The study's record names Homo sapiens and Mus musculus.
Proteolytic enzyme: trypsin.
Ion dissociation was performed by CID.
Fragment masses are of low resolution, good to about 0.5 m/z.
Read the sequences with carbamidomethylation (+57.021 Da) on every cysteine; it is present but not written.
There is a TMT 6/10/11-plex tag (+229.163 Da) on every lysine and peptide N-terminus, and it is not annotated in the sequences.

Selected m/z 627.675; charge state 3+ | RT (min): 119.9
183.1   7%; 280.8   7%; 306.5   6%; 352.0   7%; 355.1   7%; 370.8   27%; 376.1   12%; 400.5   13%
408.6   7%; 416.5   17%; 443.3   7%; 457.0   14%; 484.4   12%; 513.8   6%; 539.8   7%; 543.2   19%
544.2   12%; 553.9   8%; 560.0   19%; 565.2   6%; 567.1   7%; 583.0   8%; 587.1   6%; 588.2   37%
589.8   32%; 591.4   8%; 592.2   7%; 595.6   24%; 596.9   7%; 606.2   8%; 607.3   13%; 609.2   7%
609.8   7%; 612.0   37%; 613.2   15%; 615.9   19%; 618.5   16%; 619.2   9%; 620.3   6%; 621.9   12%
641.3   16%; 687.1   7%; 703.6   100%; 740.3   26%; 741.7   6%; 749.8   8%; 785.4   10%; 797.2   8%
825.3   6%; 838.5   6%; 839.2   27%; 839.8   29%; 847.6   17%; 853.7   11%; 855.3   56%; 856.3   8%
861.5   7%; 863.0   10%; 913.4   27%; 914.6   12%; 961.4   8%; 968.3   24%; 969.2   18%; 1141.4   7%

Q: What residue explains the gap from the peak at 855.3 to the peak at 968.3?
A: With a residue mass of 113.1, leucine or isoleucine (L/I) matches the gap of 113.0.

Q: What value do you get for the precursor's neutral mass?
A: It comes to 1880.003 Da, via (m/z − 1.00728) × 3.

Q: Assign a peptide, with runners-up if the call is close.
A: LTVCPIIDGEEHLR (confidence 99%)

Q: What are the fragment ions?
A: 740.3 y6; 370.8 y6^2; 855.3 y7; 968.3 y8; 589.8 y10^2; 543.2 b3; 703.6 b4; 913.4 b6; 1141.4 b8; 797.2 b12^2; 621.9 precursor-H2O^3; 856.3 y7 isotope; 969.2 y8 isotope

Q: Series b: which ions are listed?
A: b3, b4, b6, b8 and b12.